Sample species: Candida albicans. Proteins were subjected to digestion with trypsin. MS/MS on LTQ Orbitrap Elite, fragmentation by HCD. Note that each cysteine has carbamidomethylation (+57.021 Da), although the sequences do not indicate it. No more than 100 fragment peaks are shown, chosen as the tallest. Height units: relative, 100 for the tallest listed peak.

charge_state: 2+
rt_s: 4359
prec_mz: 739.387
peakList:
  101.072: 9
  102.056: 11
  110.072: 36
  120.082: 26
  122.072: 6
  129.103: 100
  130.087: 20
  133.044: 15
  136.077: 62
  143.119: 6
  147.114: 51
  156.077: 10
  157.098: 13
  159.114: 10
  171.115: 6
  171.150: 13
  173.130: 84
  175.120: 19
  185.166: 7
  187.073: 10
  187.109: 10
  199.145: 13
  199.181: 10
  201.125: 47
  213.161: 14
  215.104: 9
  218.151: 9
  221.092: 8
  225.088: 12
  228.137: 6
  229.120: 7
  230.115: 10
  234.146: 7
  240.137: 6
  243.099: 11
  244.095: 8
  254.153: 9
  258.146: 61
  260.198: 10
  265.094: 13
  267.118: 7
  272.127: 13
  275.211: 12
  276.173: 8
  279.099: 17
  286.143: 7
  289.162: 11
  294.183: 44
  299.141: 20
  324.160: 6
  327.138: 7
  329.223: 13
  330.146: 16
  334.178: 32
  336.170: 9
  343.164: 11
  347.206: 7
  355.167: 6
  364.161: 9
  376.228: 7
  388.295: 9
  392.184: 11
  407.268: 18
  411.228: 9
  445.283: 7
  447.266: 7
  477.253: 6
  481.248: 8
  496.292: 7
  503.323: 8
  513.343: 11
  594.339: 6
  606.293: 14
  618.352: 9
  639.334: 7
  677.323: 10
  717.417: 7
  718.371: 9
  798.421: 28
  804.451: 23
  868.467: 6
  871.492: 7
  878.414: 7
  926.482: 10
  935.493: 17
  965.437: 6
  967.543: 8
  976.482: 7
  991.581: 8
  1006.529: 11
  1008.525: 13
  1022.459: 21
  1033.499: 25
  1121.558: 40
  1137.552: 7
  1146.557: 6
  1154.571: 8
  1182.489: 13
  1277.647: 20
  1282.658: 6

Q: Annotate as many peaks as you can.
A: y(1)-H2O 129.103, a(2) 173.130, b(3) 258.146, y(1) 147.114, b(2) 201.125, y(10) 1121.558, y(7) 804.451, y(1)-NH3 130.087, y(12) 1277.647, y(8) 935.493, int(GVD) 272.127, y(2) 275.211, int(GVDA) 343.164, y(9) 1006.529, y(5) 618.352, y(3) 388.295, y(4) 503.323, y(12)²⁺ 639.334, int(VDA) 286.143, y(6) 717.417, b(3)-H2O 240.137

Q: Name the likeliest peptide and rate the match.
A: SLGVDAMSVDDLKK, confident

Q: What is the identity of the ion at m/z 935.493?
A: The ion at m/z 935.493 is y(8), corresponding to the last 8 residues (MSVDDLKK), charge 1+.

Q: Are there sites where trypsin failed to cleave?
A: Missed cleavages: 1; C-terminal to K13.